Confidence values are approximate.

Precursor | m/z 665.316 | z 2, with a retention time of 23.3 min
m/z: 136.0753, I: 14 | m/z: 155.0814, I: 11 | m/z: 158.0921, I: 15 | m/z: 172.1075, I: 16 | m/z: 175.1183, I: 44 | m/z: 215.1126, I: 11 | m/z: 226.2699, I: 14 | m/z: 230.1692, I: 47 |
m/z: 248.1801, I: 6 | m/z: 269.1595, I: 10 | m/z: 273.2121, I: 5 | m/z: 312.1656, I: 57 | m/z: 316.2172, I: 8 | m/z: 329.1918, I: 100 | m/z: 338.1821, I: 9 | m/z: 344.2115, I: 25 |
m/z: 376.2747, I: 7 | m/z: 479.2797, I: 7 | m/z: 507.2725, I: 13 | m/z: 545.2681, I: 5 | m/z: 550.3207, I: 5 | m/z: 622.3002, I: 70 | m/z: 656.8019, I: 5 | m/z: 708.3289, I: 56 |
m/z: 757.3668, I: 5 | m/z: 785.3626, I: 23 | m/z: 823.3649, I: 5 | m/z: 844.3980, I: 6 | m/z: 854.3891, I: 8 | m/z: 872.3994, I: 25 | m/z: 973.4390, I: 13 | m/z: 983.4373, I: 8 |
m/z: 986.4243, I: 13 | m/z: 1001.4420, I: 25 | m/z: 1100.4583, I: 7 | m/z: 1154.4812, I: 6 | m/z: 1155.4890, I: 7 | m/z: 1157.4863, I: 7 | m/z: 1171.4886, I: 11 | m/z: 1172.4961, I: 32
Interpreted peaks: 175.1183 -> y1, 329.1918 -> y3, 545.2681 -> y5, 708.3289 -> y6, 823.3649 -> y7, 986.4243 -> y8, 344.2115 -> b1, 507.2725 -> b2, 622.3002 -> b3, 785.3626 -> b4, 872.3994 -> b5, 1001.4420 -> b6, 158.0921 -> y1-NH3, 215.1126 -> y2-NH3, 312.1656 -> y3-NH3, 854.3891 -> b5-H2O, 983.4373 -> b6-H2O, 316.2172 -> a1, 479.2797 -> a2, 757.3668 -> a4, 844.3980 -> a5, 973.4390 -> a6, 656.8019 -> precursor-NH3^2, 155.0814 -> int. PG, 136.0753 -> imm. Y, 230.1692 -> whole tag
Shortlist:
1. (tmt)-NYDYSEPGR - 0.99
Modified residues: a TMT 6/10/11-plex tag on the N-terminus | Backbone bonds with an ion: 7 of 8 | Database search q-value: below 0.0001 | From protein: Ubiquitin carboxyl-terminal hydrolase 15 (USP15, Q9Y4E8) | Protein positions: 273-281 | Species: Homo sapiens

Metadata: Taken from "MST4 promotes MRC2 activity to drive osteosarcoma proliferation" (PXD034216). Sample origin: Homo sapiens. Conditions of this sample: strain: SaOS-2; material: osteosarcoma cells; tmt mix: MST4 overexpression and empty vector control, three replicates each. Digestion was done with trypsin. Instrument: Orbitrap Fusion (fragmentation by HCD).